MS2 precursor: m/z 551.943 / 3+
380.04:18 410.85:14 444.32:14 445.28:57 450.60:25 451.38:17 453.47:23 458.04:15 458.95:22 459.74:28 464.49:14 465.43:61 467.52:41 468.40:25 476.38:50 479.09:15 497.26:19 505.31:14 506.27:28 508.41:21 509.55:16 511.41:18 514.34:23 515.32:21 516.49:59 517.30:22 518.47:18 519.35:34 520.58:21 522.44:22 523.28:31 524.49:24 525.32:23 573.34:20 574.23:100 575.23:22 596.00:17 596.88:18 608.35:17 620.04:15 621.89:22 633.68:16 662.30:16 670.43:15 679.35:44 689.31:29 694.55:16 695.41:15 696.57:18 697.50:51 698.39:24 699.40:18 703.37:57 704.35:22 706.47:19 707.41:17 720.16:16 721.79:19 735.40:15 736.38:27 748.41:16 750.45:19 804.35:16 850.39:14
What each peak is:
445.28,y3
459.74,y7²⁺
476.38,b8²⁺
574.23,y4
575.23,y4 iso1
608.35,b5
703.37,y5
704.35,y5 iso1
706.47,y11²⁺
735.40,b12²⁺
736.38,b6
804.35,y6
850.39,b7
Candidate: IEHVEQNTEEFLR[+10.0083] 99%
Monoisotopic mass: 1652.8034 Da; Backbone bonds with an ion: 8 of 12; Source protein: Protein mono-ADP-ribosyltransferase PARP4 (PARP4, Q9UKK3); Residues: 382-394; Protein's organism: Homo sapiens; Order taken from the database: I1-E2, H3-E5, F11-L12

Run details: The sample derives from Homo sapiens. The protein sample was treated with trypsin for digestion. MS instrument: LTQ Orbitrap Velos | fragmentation: CID. Fragments were measured at unit resolution, so match them within 0.5 m/z.